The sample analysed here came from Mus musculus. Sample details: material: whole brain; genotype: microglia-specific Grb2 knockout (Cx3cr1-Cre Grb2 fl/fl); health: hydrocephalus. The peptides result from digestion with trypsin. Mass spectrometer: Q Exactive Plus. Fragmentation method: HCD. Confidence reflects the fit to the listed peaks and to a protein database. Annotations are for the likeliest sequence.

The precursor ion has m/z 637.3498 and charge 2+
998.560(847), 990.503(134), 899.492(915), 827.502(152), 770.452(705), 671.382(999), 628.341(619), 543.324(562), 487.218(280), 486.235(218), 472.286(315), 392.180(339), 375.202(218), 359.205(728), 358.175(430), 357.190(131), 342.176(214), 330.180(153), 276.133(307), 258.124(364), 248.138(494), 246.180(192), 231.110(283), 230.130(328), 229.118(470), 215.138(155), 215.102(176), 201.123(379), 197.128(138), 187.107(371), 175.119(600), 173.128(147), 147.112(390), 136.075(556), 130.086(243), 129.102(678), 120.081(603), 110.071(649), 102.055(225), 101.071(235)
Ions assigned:
y1: 175.119
y3: 359.205
y4: 472.286
y5: 543.324
y6: 671.382
y7: 770.452
y8: 899.492
y9: 998.560
b2: 276.133
b3: 375.202
y3-NH3: 342.176
b2-H2O: 258.124
b3-H2O: 357.190
b3-NH3: 358.175
b4-H2O: 486.235
b4-NH3: 487.218
a1: 101.071
a2: 248.138
precursor-H2O++: 628.341
int VE-CO: 201.123
int VE: 229.118
E immonium: 102.055
F immonium: 120.081
Plausible peptides:
  QFVEVQALPSR	secure, 99%
Intensity explained: 68%
Bond coverage: 8 of 10
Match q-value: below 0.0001
Protein match: Leucine-rich repeat LGI family member 2 (Lgi2, Q8K4Z0)
Organism: Mus musculus
Measured neutral mass: 1272.685 Da
Stretches of unproven order: Q1-F2, P9-S10